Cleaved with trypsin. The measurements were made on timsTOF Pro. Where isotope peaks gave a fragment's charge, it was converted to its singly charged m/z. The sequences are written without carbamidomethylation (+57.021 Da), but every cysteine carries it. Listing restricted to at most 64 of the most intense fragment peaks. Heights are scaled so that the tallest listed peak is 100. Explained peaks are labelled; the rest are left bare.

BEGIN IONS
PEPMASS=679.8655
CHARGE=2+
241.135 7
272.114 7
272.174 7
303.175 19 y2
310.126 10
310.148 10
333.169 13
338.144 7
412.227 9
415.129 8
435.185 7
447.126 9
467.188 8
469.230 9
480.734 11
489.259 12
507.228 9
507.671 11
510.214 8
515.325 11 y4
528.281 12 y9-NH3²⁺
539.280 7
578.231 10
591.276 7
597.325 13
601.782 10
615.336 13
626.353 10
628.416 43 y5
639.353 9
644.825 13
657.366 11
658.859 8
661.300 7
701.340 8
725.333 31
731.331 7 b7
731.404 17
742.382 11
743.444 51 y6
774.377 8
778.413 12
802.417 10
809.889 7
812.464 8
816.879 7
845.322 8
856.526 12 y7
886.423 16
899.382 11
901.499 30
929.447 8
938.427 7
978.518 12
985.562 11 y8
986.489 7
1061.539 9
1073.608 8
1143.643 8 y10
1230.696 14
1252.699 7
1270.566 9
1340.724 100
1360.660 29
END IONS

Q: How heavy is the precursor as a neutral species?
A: Subtract 1.00728 from the m/z and multiply the result by 2: 1357.716 Da.

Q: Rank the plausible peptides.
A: QSASELDLVLQR - 99%

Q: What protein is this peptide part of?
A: Vesicle transport protein USE1 (Use1, Q9CQ56), residues 164 to 175.

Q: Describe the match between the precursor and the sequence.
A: Compared with the calculated m/z (679.8673), the error amounts to -2.7 ppm.

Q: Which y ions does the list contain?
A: y2, y4, y5, y6, y7, y8 and y10.